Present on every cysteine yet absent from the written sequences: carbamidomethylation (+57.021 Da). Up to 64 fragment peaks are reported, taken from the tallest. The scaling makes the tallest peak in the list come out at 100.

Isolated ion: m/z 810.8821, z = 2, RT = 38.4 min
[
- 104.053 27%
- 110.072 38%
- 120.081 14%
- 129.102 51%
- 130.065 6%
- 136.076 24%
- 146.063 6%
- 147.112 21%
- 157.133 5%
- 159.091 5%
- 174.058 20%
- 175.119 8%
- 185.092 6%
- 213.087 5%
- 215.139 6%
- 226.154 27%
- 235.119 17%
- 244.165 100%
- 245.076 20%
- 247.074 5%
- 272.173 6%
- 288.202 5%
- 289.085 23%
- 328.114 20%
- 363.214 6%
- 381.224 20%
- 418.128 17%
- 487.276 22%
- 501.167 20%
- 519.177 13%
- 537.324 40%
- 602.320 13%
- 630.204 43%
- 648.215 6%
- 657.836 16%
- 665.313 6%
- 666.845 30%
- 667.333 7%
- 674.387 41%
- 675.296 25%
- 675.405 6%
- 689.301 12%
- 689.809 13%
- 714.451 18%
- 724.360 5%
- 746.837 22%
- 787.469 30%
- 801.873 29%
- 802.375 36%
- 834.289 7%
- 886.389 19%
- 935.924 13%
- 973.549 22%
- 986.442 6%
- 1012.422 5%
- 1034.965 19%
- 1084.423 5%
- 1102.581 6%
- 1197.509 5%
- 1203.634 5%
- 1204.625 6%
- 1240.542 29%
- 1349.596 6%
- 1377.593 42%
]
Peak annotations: 147.112: y1 | 244.165: y2 | 381.224: y3 | 537.324: y4 | 674.387: y5 | 787.469: y6 | 973.549: y7 | 487.276: y7^2 | 1102.581: y8 | 1203.634: y9 | 602.320: y9^2 | 666.845: y10^2 | 724.360: y11^2 | 174.058: b1 | 289.085: b2 | 418.128: b3 | 519.177: b4 | 648.215: b5 | 834.289: b6 | 1084.423: b8 | 1240.542: b9 | 1377.593: b10 | 689.301: b10^2 | 129.102: y1-H2O | 226.154: y2-H2O | 363.214: y3-H2O | 657.836: y10-H2O^2 | 501.167: b4-H2O | 630.204: b5-H2O | 146.063: a1 | 1349.596: a10 | 801.873: prec-H2O^2 | 802.375: prec-NH3^2 | 235.119: internal HP | 245.076: internal DE | 104.053: immonium M | 110.072: immonium H | 159.091: immonium W
Hits:
1. [Acetyl]-MDETEWIHRHPK: 0.99
Elemental formula: C71H105N21O21S
Mass error: -1.1 ppm
Bond coverage: 11 of 11
Measured neutral mass: 1619.750 Da

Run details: Sample organism: Homo sapiens. Sample details: material: ejaculated spermatozoa. Protein cleavage by trypsin. The method of fragmentation was HCD.